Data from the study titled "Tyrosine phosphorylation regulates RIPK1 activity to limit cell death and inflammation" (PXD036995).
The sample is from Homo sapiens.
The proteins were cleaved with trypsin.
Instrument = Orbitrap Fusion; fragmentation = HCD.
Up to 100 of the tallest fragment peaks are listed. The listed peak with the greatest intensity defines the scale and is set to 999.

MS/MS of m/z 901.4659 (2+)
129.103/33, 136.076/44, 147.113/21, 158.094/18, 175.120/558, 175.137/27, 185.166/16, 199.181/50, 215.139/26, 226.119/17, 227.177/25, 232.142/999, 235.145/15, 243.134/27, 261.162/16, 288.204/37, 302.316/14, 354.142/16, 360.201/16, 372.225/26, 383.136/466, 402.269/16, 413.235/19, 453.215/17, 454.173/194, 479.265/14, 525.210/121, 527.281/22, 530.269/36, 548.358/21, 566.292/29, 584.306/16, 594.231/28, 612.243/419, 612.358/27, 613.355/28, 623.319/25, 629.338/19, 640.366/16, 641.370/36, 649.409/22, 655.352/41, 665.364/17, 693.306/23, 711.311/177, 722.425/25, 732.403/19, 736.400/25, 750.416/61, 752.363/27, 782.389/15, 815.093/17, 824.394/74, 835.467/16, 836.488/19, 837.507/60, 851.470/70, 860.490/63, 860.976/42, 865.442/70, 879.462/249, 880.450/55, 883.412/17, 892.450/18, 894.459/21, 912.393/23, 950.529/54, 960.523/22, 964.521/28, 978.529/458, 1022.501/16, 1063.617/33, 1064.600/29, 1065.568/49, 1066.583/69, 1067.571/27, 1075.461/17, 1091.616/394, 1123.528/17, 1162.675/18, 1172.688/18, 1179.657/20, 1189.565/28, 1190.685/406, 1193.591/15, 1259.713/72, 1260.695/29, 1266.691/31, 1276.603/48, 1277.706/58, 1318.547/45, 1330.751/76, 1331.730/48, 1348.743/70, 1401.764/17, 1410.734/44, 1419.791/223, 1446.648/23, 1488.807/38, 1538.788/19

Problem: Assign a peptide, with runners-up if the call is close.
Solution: LIEGLSHEVIVSAAC(+47.98)GR
Confidence in the match: high

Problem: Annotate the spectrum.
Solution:
ion	m/z
y(2)+	232.142
y(1)+	175.120
y(3)+	383.136
b(9)+	978.529
y(6)+	612.243
b(11)+	1190.685
b(10)+	1091.616
b(8)+	879.462
b(14)+	1419.791
y(4)+	454.173
y(7)+	711.311
y(5)+	525.210
b(13)-H2O+	1330.751
y(8)+	824.394
b(12)-H2O+	1259.713
b(13)+	1348.743
a(8)+	851.470
b(7)+	750.416
b(12)+	1277.706
a(9)+	950.529
a(2)+	199.181
y(12)+	1276.603
a(10)+	1063.617
y(11)+	1189.565
b(6)+	613.355
y(6)-H2O+	594.231
internal IE	243.134
internal IE-CO	215.139
a(7)+	722.425
b(2)+	227.177
y(7)-H2O+	693.306
b(9)-H2O+	960.523
b(7)-H2O+	732.403
b(4)+	413.235
y(1)-NH3+	158.094
prec-H2O++	892.450
b(14)-H2O+	1401.764
internal SHE	354.142
internal HEVI	479.265

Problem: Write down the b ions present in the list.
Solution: b2, b4, b6, b7, b8, b9, b10, b11, b12, b13 and b14.

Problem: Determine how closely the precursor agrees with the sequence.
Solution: The m/z should be 901.4593 in theory, so the error is +7.3 ppm.